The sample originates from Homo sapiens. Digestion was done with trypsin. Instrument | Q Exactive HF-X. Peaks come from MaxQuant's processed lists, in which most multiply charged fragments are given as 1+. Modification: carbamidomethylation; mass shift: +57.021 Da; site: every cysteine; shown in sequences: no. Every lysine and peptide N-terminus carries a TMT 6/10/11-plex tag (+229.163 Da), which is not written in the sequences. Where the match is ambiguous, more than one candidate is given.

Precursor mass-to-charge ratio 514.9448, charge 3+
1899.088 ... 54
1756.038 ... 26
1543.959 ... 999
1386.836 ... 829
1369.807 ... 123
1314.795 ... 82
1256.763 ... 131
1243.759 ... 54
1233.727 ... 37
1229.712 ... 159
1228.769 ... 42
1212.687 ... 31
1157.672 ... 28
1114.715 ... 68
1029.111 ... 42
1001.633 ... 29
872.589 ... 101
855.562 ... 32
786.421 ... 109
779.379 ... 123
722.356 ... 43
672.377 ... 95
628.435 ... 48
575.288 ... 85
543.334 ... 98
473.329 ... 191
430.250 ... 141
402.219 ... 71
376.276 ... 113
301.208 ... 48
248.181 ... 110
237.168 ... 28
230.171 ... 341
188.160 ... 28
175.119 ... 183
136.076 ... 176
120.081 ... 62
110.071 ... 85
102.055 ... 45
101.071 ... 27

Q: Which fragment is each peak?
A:
y1 +K: 376.276
y2 +P: 473.329
y2++: 237.168
b3 +DTE: 575.288
b4 +F: 722.356
b5 +G: 779.379
immonium Q: 101.071
immonium E: 102.055
immonium F: 120.081
immonium Y: 136.076
cleaved tag: 230.171

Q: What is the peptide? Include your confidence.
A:
1. DTEFGYQPK 99%